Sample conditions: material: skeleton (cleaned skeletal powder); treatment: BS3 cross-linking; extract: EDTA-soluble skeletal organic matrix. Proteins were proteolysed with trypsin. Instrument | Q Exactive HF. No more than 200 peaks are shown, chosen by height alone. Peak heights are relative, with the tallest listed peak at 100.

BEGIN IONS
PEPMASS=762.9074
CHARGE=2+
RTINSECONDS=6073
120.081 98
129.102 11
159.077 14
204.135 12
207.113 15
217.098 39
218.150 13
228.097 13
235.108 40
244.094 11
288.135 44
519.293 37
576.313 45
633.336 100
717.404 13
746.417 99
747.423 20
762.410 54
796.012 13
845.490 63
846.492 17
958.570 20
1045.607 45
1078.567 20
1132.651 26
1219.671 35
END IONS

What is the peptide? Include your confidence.
1) FSASSSLVLGGPGFAK 99%

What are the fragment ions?
- imm. F, 120.08
- y1-H2O, 129.10
- int SA, 159.08
- a2, 207.11
- b2-H2O, 217.10
- y2, 218.15
- b2, 235.11
- b3-H2O, 288.14
- y5, 519.29
- y6, 576.31
- y7, 633.34
- y8, 746.42
- y8+i, 747.42
- y9, 845.49
- y9+i, 846.49
- y10, 958.57
- y11, 1045.61
- y13, 1219.67